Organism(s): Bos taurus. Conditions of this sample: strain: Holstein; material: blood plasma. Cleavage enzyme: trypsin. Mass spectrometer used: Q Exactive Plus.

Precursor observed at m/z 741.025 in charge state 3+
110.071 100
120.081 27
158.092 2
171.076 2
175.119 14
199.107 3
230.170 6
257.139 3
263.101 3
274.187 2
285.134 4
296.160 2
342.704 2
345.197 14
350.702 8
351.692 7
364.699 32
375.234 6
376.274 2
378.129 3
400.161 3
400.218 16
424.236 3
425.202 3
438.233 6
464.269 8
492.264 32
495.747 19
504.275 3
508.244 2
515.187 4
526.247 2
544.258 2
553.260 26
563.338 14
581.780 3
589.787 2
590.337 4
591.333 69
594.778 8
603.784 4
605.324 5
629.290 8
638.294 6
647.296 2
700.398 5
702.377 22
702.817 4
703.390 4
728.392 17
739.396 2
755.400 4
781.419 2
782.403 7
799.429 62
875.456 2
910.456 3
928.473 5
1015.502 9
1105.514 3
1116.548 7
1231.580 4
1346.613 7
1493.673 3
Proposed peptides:
- (+229.16)-DFVHFDDTSEPPTETVR	0.99
Calculated mass: 2220.0538 Da
Share of listed intensity explained: 93%
Bonds covered: 16 of 16
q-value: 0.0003
Taxon: Bos taurus
Residues the ladder does not order: none
Marked peaks: 110.071 -> Imm-H, 120.081 -> Imm-F, 158.092 -> y1-NH3, 175.119 -> y1, 199.107 -> int PT, 230.170 -> intact tag, 257.139 -> int HF-CO, 263.101 -> int FD, 274.187 -> y2, 285.134 -> int HF, 296.160 -> int PPT, 345.197 -> b1, 351.692 -> y6^2+, 364.699 -> b4^2+, 375.234 -> y3, 378.129 -> int FDD, 400.161 -> int HFD, 400.218 -> y7^2+, 425.202 -> int EPPT, 438.233 -> b5^2+, 464.269 -> a2, 492.264 -> b2, 495.747 -> b6^2+, 504.275 -> y4, 515.187 -> int HFDD, 526.247 -> int PPTET, 544.258 -> b7-H2O^2+, 553.260 -> b7^2+, 563.338 -> a3, 591.333 -> b3, 594.778 -> b8-H2O^2+, 603.784 -> b8^2+, 605.324 -> y5, 638.294 -> b9-H2O^2+, 647.296 -> b9^2+, 700.398 -> a4, 702.377 -> y6, 702.817 -> b10-H2O^2+, 728.392 -> b4, 781.419 -> y7-H2O, 782.403 -> y7-NH3, 799.429 -> y7, 875.456 -> b5, 910.456 -> y8-H2O, 928.473 -> y8, 1015.502 -> y9, 1105.514 -> b7, 1116.548 -> y10, 1231.580 -> y11, 1346.613 -> y12, 1493.673 -> y13